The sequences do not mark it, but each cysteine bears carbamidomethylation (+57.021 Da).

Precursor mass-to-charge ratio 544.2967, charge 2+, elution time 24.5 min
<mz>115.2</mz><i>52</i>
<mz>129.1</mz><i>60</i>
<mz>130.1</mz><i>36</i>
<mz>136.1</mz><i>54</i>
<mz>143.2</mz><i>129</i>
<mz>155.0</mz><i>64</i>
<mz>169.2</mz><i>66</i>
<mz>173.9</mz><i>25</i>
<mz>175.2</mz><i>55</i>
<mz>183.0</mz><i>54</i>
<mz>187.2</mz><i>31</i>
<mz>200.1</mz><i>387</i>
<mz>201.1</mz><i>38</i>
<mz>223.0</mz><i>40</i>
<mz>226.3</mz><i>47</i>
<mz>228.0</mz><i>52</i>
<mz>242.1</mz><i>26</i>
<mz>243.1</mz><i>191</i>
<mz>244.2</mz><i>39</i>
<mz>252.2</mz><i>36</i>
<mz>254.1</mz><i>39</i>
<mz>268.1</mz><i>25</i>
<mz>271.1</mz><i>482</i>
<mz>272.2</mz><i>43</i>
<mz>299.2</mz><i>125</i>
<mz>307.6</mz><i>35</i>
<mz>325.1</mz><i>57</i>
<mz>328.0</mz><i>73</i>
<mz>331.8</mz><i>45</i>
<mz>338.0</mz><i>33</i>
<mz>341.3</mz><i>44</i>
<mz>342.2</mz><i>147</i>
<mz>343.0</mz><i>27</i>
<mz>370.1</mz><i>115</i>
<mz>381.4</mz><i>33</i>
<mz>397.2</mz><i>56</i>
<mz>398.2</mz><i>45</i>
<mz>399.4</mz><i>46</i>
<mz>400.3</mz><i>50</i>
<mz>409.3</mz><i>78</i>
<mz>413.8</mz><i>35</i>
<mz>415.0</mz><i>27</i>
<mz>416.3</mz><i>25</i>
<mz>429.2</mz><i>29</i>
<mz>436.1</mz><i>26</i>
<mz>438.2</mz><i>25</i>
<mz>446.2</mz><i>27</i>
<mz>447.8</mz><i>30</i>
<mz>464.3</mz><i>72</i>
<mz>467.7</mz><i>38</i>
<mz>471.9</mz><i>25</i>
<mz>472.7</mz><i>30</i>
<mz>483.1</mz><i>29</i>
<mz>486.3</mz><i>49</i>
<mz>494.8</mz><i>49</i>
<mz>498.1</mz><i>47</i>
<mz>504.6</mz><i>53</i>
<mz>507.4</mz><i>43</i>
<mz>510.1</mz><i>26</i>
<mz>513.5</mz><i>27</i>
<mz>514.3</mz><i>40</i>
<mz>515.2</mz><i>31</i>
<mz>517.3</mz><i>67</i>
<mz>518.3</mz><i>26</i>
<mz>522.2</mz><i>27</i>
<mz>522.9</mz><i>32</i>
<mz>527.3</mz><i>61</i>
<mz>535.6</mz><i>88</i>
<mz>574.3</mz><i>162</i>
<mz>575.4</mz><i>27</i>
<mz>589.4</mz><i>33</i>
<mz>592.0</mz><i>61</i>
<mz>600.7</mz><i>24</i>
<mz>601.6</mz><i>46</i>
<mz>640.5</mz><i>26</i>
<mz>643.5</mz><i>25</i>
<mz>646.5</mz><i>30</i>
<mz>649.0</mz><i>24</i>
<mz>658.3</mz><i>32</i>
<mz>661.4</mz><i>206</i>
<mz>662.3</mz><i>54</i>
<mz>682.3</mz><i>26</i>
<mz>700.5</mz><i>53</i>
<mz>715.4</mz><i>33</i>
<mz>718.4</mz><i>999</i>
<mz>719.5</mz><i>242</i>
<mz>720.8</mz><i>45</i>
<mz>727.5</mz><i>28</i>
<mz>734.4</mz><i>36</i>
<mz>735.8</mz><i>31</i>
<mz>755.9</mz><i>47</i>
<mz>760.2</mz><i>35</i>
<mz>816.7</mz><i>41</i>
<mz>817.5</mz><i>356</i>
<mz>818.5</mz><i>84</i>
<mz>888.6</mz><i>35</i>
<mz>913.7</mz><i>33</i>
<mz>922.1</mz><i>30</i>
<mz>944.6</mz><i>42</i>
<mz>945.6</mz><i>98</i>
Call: AAGAVGSGALGTR, probability 99%
Mods: none
Molecular formula: C44H78N16O16
Theoretical neutral mass: 1086.5782 Da
Mass error: +0.6 ppm
Explained intensity: 57%
Matched peaks:
a2	115.2
b2	143.2
y1	175.2
b3	200.1
a4	243.1
b4	271.1
a5	342.2
b5	370.1
y4	446.2
b7	514.3
y5	517.3
y5 13C	518.3
precursor-H2O²⁺	535.6
y6	574.3
y6 13C	575.4
y7	661.4
y7 13C	662.3
y8-H2O	700.5
y8	718.4
y8 13C	719.5
y9	817.5
y9 13C	818.5
y10	888.6
y11	945.6

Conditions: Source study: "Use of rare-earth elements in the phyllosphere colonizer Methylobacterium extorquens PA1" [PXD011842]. The origin of the sample is Methylorubrum extorquens PA1. Experimental condition: strain: PA1; material: bacterial cells. The protease here was trypsin. Instrument: Orbitrap Fusion; fragmentation: HCD. Fragments were measured at unit resolution, so match them within 0.5 m/z.